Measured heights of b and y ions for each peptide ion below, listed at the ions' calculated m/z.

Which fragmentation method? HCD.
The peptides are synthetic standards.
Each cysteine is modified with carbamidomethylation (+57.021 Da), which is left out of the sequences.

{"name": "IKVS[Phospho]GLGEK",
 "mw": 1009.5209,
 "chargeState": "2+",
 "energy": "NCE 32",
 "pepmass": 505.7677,
 "x": [147.11,242.19,276.16,333.18,341.25,449.23,503.28,670.28,769.35,864.42,897.44],
 "RelativeIntensity": [1.00,0.55,0.22,0.35,0.16,0.93,0.30,0.23,0.22,0.09,0.23],
 "label": ["y(1)","b(2)","y(2)","y(3)","b(3)","y(8)^2","y(5)","y(6)","y(7)","b(8)","y(8)"]}

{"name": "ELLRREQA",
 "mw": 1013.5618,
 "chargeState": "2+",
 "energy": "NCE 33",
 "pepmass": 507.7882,
 "x": [218.11,243.13,334.71,399.24,443.27,463.26,503.26,512.32,668.42,797.46],
 "RelativeIntensity": [0.08,0.41,0.24,0.74,1.00,0.72,0.26,0.08,0.05,0.08],
 "label": ["y(2)","b(2)","b(5)^2","b(6)^2","y(7)^2","b(7)^2","y(4)","b(4)","b(5)","b(6)"]}

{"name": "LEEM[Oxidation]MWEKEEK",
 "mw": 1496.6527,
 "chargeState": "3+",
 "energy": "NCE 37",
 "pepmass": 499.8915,
 "x": [147.11,243.13,276.16,372.18,405.20,424.71,490.23,533.29,563.75,628.27,662.34,692.79,848.41,979.46,1126.49],
 "RelativeIntensity": [0.88,0.47,0.63,0.04,0.48,0.20,0.21,0.89,0.16,0.07,0.93,0.04,1.00,0.55,0.05],
 "label": ["y(1)","b(2)","y(2)","b(3)","y(3)","y(6)^2","y(7)^2","y(4)","y(8)^2","y(9)^2","y(5)","y(10)^2","y(6)","y(7)","y(8)"]}

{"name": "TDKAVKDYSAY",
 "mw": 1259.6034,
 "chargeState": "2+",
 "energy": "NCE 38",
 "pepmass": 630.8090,
 "x": [182.08,217.08,253.12,340.15,345.18,379.71,416.21,461.24,515.28,643.38,746.34,758.40,845.40,916.44,921.47,1008.50,1044.54,1079.54],
 "RelativeIntensity": [1.00,0.16,0.26,0.03,0.14,0.07,0.46,0.01,0.25,0.04,0.14,0.06,0.09,0.09,0.03,0.04,0.03,0.03],
 "label": ["y(1)","b(2)","y(2)","y(3)","b(3)","b(7)^2","b(4)","b(8)^2","b(5)","b(6)","y(6)","b(7)","y(7)","y(8)","b(8)","b(9)","y(9)","b(10)"]}

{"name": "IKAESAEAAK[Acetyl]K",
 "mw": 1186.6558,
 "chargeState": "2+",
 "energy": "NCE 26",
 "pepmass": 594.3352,
 "x": [147.11,242.19,313.22,317.22,388.26,442.27,459.29,529.30,537.79,588.34,600.34,659.37,746.40,875.45,946.48,1041.56,1074.58],
 "RelativeIntensity": [0.08,0.27,0.08,0.07,0.02,0.05,0.05,0.02,0.57,0.05,0.02,0.07,0.22,0.23,1.00,0.06,0.02],
 "label": ["y(1)","b(2)","b(3)","y(2)","y(3)","b(4)","y(4)","b(5)","y(10)^2","y(5)","b(6)","y(6)","y(7)","y(8)","y(9)","b(10)","y(10)"]}

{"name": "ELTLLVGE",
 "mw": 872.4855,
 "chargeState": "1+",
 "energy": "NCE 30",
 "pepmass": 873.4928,
 "x": [205.08,243.13,304.15,344.18,417.23,457.27,570.35,669.42],
 "RelativeIntensity": [0.09,0.24,0.14,0.86,0.15,1.00,0.49,0.08],
 "label": ["y(2)","b(2)","y(3)","b(3)","y(4)","b(4)","b(5)","b(6)"]}

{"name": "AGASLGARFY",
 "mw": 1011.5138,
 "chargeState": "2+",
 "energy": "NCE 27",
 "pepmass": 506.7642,
 "x": [129.07,200.10,287.14,363.70,400.22,407.22,485.25,556.29,613.31,726.39,813.43,884.46,941.48],
 "RelativeIntensity": [0.13,0.13,0.11,0.03,0.05,0.02,0.10,0.12,1.00,0.24,0.23,0.04,0.04],
 "label": ["b(2)","b(3)","b(4)","y(6)^2","b(5)","y(7)^2","y(3)","y(4)","y(5)","y(6)","y(7)","y(8)","y(9)"]}

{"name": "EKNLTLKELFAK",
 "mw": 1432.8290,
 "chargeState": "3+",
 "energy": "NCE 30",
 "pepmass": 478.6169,
 "x": [147.11,183.11,218.15,239.65,243.14,258.14,365.22,368.22,372.19,414.25,424.77,475.29,478.30,478.77,485.27,531.83,588.85,607.34,652.90,699.40,735.44,827.50,848.52,949.57,956.54,1062.66],
 "RelativeIntensity": [0.40,0.02,0.48,0.01,0.06,0.09,0.62,0.11,0.13,0.02,0.01,0.07,0.58,0.04,0.07,0.09,0.06,1.00,0.07,0.02,0.07,0.02,0.03,0.03,0.02,0.01],
 "label": ["y(1)","y(3)^2","y(2)","y(4)^2","b(4)^2","b(2)","y(3)","y(6)^2","b(3)","b(7)^2","y(7)^2","y(8)^2","y(4)","b(8)^2","b(4)","y(9)^2","y(10)^2","y(5)","y(11)^2","b(6)","y(6)","b(7)","y(7)","y(8)","b(8)","y(9)"]}

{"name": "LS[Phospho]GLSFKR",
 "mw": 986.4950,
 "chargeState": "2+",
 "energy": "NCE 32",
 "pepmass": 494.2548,
 "x": [175.12,269.16,281.09,303.21,325.70,338.11,354.21,437.71,450.28,537.31,650.40,707.42,874.42],
 "RelativeIntensity": [0.41,0.24,0.04,0.12,0.15,0.01,0.11,0.04,0.30,1.00,0.17,0.23,0.03],
 "label": ["y(1)","y(4)^2","b(2)","y(2)","y(5)^2","b(3)","y(6)^2","y(7)^2","y(3)","y(4)","y(5)","y(6)","y(7)"]}

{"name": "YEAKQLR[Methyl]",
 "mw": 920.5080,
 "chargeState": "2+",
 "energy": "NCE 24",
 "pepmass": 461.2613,
 "x": [189.13,293.11,302.22,315.21,364.15,379.73,430.28,558.37,629.41,733.39,758.45],
 "RelativeIntensity": [0.10,0.52,0.09,0.74,0.08,0.27,0.32,0.22,1.00,0.02,0.11],
 "label": ["y(1)","b(2)","y(2)","y(5)^2","b(3)","y(6)^2","y(3)","y(4)","y(5)","b(6)","y(6)"]}

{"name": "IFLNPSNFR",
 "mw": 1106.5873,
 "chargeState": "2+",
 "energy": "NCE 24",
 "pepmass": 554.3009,
 "x": [175.12,261.16,310.66,322.19,367.68,374.24,424.22,436.23,488.29,497.76,523.26,620.32,734.36,847.44,994.51],
 "RelativeIntensity": [0.01,0.83,0.07,0.03,0.04,0.18,0.10,0.01,0.18,0.10,0.03,1.00,0.55,0.71,0.09],
 "label": ["y(1)","b(2)","y(5)^2","y(2)","y(6)^2","b(3)","y(7)^2","y(3)","b(4)","y(8)^2","y(4)","y(5)","y(6)","y(7)","y(8)"]}